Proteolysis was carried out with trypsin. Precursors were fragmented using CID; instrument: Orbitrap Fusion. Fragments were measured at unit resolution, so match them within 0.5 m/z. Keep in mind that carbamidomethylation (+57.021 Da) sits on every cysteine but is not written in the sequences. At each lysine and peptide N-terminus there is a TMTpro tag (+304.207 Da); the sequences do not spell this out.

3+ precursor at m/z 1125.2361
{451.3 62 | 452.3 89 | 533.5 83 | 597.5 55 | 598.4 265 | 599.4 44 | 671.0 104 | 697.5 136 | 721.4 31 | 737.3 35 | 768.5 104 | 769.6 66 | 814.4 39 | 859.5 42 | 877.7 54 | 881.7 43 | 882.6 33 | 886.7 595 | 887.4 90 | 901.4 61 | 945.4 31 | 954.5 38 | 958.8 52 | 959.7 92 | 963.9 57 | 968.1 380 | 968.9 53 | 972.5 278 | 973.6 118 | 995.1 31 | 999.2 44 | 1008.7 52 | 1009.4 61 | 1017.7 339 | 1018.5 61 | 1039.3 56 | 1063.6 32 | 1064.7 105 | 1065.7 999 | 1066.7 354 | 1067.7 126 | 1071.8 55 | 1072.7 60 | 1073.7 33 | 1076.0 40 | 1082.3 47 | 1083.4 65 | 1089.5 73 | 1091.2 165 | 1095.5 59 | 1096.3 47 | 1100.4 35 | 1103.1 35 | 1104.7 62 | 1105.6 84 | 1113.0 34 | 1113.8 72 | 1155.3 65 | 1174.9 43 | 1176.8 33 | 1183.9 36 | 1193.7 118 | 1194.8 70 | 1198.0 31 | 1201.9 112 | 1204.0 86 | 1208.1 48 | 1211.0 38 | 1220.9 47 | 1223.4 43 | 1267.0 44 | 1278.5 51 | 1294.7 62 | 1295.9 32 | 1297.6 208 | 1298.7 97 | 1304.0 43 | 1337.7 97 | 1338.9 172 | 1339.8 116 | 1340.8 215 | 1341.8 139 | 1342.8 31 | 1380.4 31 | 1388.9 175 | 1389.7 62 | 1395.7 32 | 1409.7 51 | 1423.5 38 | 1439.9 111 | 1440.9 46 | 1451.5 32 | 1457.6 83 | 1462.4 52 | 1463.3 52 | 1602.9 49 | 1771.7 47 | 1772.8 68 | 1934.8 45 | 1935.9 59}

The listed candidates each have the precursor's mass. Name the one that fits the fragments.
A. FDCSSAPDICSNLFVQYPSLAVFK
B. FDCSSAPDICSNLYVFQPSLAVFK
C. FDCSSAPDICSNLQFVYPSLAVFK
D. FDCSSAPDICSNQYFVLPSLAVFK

Candidate B.

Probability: 99%
Annotated peaks:
  598.4 y2
  697.5 y3
  768.5 y4
  881.7 y5
  1065.7 y7
  533.5 y7(2+)
  1193.7 y8
  597.5 y8(2+)
  1340.8 y9
  671.0 y9(2+)
  1439.9 y10
  1602.9 y11
  1039.3 y15(2+)
  1201.9 y18(2+)
  452.3 b1
  814.4 b4
  901.4 b5
  972.5 b6
  1297.6 b9
  1457.6 b10
  886.7 b13(2+)
  1934.8 b14
  968.1 b14(2+)
  1017.7 b15(2+)
  1091.2 b16(2+)
  1204.0 b18(2+)
  1338.9 b21(2+)
  1388.9 b22(2+)
  954.5 b6-H2O
  1294.7 b20-H2O(2+)
  599.4 y2 M+1
  769.6 y4 M+1
  973.6 b6 M+1
  1066.7 y7 M+1
  1194.8 y8 M+1
  1298.7 b9 M+1
  1341.8 y9 M+1
  1440.9 y10 M+1
  1935.9 b14 M+1